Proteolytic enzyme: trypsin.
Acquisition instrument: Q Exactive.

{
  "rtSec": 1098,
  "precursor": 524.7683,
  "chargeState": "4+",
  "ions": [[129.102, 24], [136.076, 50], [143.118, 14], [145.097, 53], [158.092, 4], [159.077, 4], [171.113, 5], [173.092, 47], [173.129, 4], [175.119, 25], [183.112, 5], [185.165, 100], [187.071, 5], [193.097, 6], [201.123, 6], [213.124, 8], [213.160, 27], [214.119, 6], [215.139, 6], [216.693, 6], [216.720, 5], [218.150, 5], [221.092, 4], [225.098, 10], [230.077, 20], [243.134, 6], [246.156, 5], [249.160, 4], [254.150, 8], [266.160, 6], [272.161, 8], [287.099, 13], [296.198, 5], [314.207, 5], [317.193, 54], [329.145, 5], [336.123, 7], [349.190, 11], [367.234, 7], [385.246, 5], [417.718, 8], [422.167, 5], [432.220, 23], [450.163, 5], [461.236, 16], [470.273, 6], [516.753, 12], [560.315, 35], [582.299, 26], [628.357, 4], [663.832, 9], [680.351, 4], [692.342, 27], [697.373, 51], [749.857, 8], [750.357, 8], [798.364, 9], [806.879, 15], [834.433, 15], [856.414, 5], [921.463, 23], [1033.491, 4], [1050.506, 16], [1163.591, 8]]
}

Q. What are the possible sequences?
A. LVTAVNDGYLESHHKDAAR (prob. 0.99)

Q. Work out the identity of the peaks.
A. 136.08: Y immonium | 143.12: int(AV-CO) | 145.10: int(TA-CO) | 158.09: y_1-NH3 | 159.08: int(DA-CO) | 171.11: int(AV) | 173.09: int(TA) | 173.13: int(VT-CO) | 175.12: y_1 | 183.11: int(VT-H2O) | 185.17: a_2 | 187.07: int(DA) | 193.10: int(GY-CO) | 201.12: int(VT) | 213.16: b_2 | 214.12: int(VN) | 215.14: int(LE-CO) | 221.09: int(GY) | 225.10: int(SH) | 230.08: int(ND) | 243.13: int(LE) | 246.16: y_2 | 254.15: int(VTA-H2O) | 266.16: int(HK) | 272.16: int(VTA) | 287.10: int(NDG) | 296.20: b_3-H2O | 314.21: b_3 | 317.19: y_3 | 329.15: int(VND) | 349.19: y_6^2 | 367.23: b_4-H2O | 385.25: b_4 | 417.72: y_7^2 | 432.22: y_4 | 450.16: int(NDGY) | 461.24: y_8^2 | 516.75: y_9-H2O^2 | 560.32: y_5 | 582.30: y_10^2 | 663.83: y_11^2 | 680.35: y_6-NH3 | 692.34: y_12^2 | 697.37: y_6 | 749.86: y_13^2 | 750.36: y_13^2 M+1 | 798.36: y_14-NH3^2 | 806.88: y_14^2 | 834.43: y_7 | 856.41: y_15^2 | 921.46: y_8 | 1050.51: y_9 | 1163.59: y_10

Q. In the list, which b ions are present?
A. b2, b3 and b4.

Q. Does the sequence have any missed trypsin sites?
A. Missed after K15; count 1.

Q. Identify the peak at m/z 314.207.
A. The peak at m/z 314.207 belongs to b_3, i.e. the first 3 residues (LVT), charge 1+.